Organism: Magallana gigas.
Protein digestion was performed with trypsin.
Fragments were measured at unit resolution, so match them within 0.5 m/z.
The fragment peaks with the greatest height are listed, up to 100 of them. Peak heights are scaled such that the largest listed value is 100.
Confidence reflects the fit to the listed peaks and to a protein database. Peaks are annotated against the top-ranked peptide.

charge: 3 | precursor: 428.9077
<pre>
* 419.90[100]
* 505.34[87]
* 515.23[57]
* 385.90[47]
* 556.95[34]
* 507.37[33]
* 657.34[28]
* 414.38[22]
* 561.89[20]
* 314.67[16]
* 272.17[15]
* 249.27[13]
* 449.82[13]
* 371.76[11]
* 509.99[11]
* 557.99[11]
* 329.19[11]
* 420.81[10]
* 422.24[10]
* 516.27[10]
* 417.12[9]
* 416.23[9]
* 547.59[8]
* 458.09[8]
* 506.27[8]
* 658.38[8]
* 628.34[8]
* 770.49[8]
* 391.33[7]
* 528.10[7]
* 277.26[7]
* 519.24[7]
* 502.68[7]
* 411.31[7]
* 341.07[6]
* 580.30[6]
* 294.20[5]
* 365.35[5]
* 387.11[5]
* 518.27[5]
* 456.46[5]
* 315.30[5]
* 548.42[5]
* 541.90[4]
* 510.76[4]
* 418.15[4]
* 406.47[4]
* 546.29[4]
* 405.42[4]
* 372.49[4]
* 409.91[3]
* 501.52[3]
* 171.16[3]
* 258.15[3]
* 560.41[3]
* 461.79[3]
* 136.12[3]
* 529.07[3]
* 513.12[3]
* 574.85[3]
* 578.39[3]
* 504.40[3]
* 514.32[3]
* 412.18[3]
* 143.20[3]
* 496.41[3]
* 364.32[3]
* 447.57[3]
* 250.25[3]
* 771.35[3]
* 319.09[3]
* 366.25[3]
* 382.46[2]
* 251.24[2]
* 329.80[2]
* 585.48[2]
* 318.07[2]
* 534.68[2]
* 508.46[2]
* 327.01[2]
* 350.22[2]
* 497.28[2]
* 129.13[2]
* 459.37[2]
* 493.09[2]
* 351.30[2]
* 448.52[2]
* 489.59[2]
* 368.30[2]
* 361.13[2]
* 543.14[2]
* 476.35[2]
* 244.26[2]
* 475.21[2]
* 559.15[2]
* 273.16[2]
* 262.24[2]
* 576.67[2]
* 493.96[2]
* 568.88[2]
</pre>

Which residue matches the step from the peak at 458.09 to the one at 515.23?
The difference is 57.14, which corresponds to glycine (G), residue mass 57.02.

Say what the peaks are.
272.17	y(2) +PR
458.09	y(4) +AD
515.23	y(5) +G
628.34	y(6) +I
314.67	y(6)++
657.34	b(6)
329.19	b(6)++
770.49	b(7) +I
385.90	b(7)++
414.38	b(8)++ +G
449.82	b(9)++ +A
507.37	b(10)++ +D
516.27	y(5) 13C
658.38	b(6) 13C
771.35	b(7) 13C

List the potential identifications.
KQVAMVIGADPR - secure

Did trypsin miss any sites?
1 in total, after K1.

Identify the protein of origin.
cysteine desulfurase (CGI_10010415, K1QKG9), residues 118 to 129 (not unique: other genes encoding it, 1).

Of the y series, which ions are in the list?
y2, y4, y5 and y6.